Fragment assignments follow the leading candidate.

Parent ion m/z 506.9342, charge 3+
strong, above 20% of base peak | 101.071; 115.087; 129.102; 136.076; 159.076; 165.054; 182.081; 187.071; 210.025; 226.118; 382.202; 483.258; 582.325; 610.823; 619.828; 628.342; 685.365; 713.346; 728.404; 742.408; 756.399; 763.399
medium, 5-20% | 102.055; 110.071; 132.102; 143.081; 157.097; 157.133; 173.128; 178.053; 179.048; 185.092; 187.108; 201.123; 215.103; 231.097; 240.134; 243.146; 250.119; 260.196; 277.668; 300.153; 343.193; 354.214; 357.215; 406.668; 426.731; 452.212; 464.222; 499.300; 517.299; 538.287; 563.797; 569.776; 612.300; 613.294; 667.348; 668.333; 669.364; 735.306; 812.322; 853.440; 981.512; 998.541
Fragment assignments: {"101.071": "Q immonium", "102.055": "E immonium", "136.076": "Y immonium", "157.133": "a2", "159.076": "int. SA", "182.081": "y1", "187.071": "int. EG", "226.118": "int. PQ", "354.214": "int. PQK", "357.215": "int. KEV", "382.202": "y6++", "483.258": "y13+++", "499.300": "b5", "538.287": "y4", "582.325": "int. PQKEV", "610.823": "b12-H2O++", "619.828": "b12++", "628.342": "b6", "667.348": "b7-H2O", "668.333": "b7-NH3", "669.364": "b13++", "685.365": "b7", "728.404": "a8", "756.399": "b8", "763.399": "y6", "981.512": "b10"}
Suggested sequence: AIRSAEGAPQKEVY (high, 99%)
Modified residues: none
Backbone bonds with an ion: 8 of 13
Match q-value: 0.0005
From protein: Phosphatidylinositol 5-phosphate 4-kinase type-2 gamma (PIP4K2C, Q8TBX8)
Organism: Homo sapiens
Residues whose order the peaks leave open: I2-A5, P9-Q10, K11-E12

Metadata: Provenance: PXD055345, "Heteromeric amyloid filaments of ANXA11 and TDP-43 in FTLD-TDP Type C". The material is from Homo sapiens. Recorded for this sample: material: prefrontal cortex, sarkosyl-insoluble filament extract; clinical group: FTLD-TDP type C; extract: sarkosyl-insoluble, chymotrypsin digest; fraction: 1. The proteins underwent chymotrypsin digestion. MS/MS on Q Exactive Plus, fragmentation by HCD.